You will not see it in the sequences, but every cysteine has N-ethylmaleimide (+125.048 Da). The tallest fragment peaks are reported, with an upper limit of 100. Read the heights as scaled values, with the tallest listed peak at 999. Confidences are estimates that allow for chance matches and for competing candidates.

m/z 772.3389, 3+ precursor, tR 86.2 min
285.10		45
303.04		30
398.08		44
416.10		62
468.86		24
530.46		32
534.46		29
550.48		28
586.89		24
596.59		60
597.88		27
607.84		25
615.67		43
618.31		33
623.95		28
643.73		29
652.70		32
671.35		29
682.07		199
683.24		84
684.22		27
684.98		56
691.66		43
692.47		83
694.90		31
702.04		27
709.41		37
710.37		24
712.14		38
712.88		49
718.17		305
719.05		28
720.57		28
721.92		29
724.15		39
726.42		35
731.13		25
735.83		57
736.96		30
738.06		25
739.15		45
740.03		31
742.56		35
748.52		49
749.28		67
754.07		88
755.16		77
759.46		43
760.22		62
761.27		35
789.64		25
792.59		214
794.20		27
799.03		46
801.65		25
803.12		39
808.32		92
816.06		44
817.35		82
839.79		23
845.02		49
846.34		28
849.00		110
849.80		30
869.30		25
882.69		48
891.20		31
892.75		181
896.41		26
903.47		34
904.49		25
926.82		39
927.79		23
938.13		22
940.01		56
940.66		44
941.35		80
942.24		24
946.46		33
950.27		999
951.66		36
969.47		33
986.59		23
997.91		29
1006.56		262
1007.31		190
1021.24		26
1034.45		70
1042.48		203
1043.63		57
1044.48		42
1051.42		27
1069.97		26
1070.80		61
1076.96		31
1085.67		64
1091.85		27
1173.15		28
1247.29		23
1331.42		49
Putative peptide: SGSAIDSISLHWDTYPSHCN (99%)
PTMs: only the fixed ones
Chemical formula: C100H143N27O35S
Monoisotopic mass: 2313.9961 Da
Precursor mass error: -0.5 ppm
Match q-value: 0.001
Source protein: Zymogen granule membrane protein 16 (Zg16, Q8K0C5)
Taxon: Mus musculus
Fragment annotation:
mz,ion
303.04,b(4)
618.31,b(7)
682.07,y(5)
683.24,y(5)+i
792.59,y(12)^2
808.32,b(15)-H2O^2
817.35,b(15)^2
892.75,y(14)^2
941.35,y(15)-H2O^2
946.46,y(7)
950.27,y(15)^2
1042.48,y(17)^2

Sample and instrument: The peptides result from digestion with trypsin. Note that the data were acquired on Orbitrap Fusion Lumos with CID fragmentation. Fragment tolerance: 0.5 m/z.